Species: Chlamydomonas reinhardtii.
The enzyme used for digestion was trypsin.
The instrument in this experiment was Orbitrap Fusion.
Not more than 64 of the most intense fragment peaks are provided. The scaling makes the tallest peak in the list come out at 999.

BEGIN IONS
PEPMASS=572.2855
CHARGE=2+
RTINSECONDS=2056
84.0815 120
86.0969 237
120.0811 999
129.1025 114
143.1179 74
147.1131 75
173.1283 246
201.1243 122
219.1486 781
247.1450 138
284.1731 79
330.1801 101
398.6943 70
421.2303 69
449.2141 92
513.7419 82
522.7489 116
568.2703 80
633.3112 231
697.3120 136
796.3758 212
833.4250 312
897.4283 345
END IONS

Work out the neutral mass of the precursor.
Multiplying (m/z − 1.00728) by 2 gives a neutral mass of 1142.556 Da.

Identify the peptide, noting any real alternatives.
VFTVEM[Oxidation]HHK
Assignment confidence: very strong, 99%

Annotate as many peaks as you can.
* 84.0815 = Imm-K-NH3
* 120.0811 = Imm-F
* 129.1025 = y1-H2O+
* 147.1131 = y1+
* 173.1283 = internal-TV-CO
* 201.1243 = internal-TV
* 219.1486 = a2+
* 247.1450 = b2+
* 284.1731 = y2+
* 330.1801 = b3-H2O+
* 398.6943 = y6++
* 421.2303 = y3+
* 449.2141 = y7++
* 513.7419 = y8-H2O++
* 522.7489 = y8++
* 568.2703 = y4+
* 633.3112 = y5-CH4SO+
* 697.3120 = y5+
* 796.3758 = y6+
* 833.4250 = y7-CH4SO+
* 897.4283 = y7+

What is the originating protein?
Elongation factor Tu, chloroplastic (CHLRE_12g498600v5, A0A2K3D3E1), residues 346 to 354; number of other genes with the same peptide: 2.

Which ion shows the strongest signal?
Ion: Imm-F. m/z: 120.0811. Corresponds to the immonium ion of phenylalanine.

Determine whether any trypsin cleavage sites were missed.
No missed cleavages.